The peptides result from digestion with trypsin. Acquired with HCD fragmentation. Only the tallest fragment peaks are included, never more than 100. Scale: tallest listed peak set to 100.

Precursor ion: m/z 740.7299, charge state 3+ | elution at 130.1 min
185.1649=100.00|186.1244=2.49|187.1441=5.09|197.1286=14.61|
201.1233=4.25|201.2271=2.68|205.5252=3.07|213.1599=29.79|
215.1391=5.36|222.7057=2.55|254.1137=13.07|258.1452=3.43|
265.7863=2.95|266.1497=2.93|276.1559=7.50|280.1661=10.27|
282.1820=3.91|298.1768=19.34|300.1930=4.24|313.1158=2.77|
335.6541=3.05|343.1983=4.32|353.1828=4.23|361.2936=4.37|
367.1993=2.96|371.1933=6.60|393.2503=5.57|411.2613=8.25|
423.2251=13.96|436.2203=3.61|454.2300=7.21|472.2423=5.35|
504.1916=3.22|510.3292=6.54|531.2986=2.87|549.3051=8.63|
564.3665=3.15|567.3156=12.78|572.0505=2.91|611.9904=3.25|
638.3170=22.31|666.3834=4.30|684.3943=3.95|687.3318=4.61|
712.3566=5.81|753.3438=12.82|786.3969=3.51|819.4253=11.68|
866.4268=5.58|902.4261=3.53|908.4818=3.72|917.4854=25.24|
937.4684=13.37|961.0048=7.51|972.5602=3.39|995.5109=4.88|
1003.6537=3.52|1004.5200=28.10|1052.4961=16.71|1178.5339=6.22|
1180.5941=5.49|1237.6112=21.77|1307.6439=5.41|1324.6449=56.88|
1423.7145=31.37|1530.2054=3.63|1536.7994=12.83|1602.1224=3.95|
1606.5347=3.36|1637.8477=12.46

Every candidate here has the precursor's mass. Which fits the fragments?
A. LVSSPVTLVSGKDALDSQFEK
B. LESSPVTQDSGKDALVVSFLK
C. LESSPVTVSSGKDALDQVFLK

The answer is A. Number of matched b and y ions: 21 for A, 0 for B and 0 for C.

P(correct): 99%
Peak labels: 185.16 -> a2, 186.12 -> internal-GK, 187.14 -> internal-TL-CO, 197.13 -> internal-PV, 201.12 -> internal-VT, 213.16 -> b2, 215.14 -> internal-TL, 258.15 -> y2-H2O, 276.16 -> y2, 280.17 -> internal-PVT-H2O, 282.18 -> b3-H2O, 298.18 -> internal-PVT, 300.19 -> b3, 371.19 -> internal-VSSP, 411.26 -> internal-PVTL, 423.23 -> y3, 510.33 -> internal-PVTLV, 638.32 -> y5, 666.38 -> b7-H2O, 684.39 -> b7, 712.36 -> y13++, 753.34 -> y6, 819.43 -> y15++, 866.43 -> y7, 908.48 -> y17-H2O++, 917.49 -> y17++, 937.47 -> y8, 961.00 -> y18++, 995.51 -> y19-H2O++, 1004.52 -> y19++, 1052.50 -> y9, 1180.59 -> y10, 1237.61 -> y11, 1324.64 -> y12, 1423.71 -> y13, 1536.80 -> y14, 1637.85 -> y15